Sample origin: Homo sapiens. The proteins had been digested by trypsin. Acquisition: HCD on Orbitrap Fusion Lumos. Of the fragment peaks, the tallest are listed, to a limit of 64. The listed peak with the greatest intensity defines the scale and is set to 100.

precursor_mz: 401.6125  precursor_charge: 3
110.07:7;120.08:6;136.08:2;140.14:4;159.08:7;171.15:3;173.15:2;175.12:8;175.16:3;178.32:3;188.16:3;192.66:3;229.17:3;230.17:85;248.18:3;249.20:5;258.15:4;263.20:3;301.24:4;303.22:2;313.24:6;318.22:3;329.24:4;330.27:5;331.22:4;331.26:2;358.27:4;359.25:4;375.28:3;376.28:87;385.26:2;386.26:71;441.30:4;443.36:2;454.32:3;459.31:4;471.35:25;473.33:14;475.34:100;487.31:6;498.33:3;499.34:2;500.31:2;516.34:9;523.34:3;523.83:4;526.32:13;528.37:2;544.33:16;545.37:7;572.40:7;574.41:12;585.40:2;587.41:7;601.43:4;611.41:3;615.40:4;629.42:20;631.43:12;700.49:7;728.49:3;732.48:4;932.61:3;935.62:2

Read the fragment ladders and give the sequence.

Precursor m/z 401.6125, charge 3+, neutral mass 1201.816 Da.

y ions: C-terminus first, starting mass water plus a proton (19.018):
y1 376.28: +357.26 = K(+229.16)
y2 475.34: +99.06 = V
y3 574.41: +99.07 = V
y4 631.43: +57.02 = G
y5 732.48: +101.05 = T
MH+ - last y ion: 470.34 = a gap consistent with K(+229.16) + L/I

b ions read from the N-terminal end; the starting point is a proton (1.007):
b2 471.35: +470.34 = a gap consistent with K(+229.16) + L/I
b3 572.40: +101.05 = T
b4 629.42: +57.02 = G
b5 728.49: +99.07 = V
MH+ less water exceeds the last b ion by 456.32, corresponding to a gap consistent with K(+229.16) + V

From these steps alone: {470.34}TGVVK(tmt).

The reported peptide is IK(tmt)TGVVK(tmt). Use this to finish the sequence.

- IK(tmt): calculated 470.342, observed 470.34
The whole peptide comes to 1201.816 Da, against 1201.816 measured.

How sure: 99%
Assigned peaks: 159.08 int. TG, 230.17 tag ion, 258.15 int. TGV, 358.27 y1-H2O, 359.25 y1-NH3, 376.28 y1, 441.30 int. K(tmt)T-H2O, 443.36 a2, 454.32 b2-NH3, 459.31 int. K(tmt)T, 471.35 b2, 475.34 y2, 498.33 int. K(tmt)TG-H2O, 516.34 int. K(tmt)TG, 545.37 y6²⁺, 572.40 b3, 574.41 y3, 601.43 a4, 611.41 b4-H2O, 615.40 int. K(tmt)TGV, 629.42 b4, 631.43 y4, 700.49 a5, 728.49 b5, 732.48 y5